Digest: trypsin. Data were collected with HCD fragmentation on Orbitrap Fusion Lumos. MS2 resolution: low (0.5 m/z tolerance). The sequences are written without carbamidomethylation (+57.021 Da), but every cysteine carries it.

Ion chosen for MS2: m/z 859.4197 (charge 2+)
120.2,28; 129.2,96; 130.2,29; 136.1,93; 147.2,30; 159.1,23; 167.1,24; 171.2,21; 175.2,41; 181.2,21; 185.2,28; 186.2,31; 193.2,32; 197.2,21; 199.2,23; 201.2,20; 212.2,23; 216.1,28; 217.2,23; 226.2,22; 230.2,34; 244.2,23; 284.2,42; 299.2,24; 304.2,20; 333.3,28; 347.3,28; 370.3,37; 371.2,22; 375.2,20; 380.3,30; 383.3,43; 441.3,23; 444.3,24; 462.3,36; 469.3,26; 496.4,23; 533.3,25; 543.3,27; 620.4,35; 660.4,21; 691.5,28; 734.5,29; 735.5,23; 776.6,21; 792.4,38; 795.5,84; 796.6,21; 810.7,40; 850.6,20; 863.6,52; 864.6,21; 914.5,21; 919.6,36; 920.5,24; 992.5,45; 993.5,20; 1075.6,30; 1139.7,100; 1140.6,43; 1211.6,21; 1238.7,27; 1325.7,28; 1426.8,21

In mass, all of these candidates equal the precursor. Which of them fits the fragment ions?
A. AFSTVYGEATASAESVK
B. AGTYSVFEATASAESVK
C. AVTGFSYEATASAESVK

B.

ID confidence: very strong, 99%
Fragment matches:
1139.7 → y11
129.2 → b2
136.1 → imm Y
795.5 → y15^2
863.6 → y9
992.5 → y10
1140.6 → y11 M+1
792.4 → y8
462.3 → y4
620.4 → y6
230.2 → b3
147.2 → y1
1325.7 → y13
691.5 → y7
120.2 → imm F
333.3 → y3
1238.7 → y12
533.3 → y5
444.3 → y4-H2O
212.2 → b3-H2O
864.6 → y9 M+1
375.2 → b4-H2O
993.5 → y10 M+1
850.6 → prec-H2O^2